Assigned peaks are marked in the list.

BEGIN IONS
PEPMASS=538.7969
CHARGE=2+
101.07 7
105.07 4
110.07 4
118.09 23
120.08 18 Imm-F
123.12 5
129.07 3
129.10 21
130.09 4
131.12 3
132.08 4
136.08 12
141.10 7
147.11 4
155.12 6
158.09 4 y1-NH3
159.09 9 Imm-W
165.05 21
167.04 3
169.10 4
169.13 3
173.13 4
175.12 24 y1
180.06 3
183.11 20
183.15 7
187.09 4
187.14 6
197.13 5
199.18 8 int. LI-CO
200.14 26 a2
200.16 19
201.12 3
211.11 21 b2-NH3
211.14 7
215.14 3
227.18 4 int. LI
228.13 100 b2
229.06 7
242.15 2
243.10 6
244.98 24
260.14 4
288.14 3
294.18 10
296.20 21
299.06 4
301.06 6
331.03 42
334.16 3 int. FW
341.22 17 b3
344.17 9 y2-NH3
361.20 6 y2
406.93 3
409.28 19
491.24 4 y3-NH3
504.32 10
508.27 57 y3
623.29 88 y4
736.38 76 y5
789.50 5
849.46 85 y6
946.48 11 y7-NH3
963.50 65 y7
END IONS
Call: INLIDFWR
Certainty: 99%
Molecular formula: C52H77N13O12; Error: -2.1 ppm; Share of listed intensity explained: 62%; Cleavages seen: 7 of 7; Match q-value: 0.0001; From protein: Sodium channel protein type 4 subunit alpha B isoform X1 (scn4ab, A0AC58IWP5); Position in protein: 5-12; Precursor neutral mass: 1075.579 Da

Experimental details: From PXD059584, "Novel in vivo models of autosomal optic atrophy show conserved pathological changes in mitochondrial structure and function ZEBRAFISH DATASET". The sample comes from Danio rerio. Recorded for this sample: material: larval heads. enzyme=trypsin. MS/MS acquired on Q Exactive. Note that fragments of known charge are reported as if singly charged.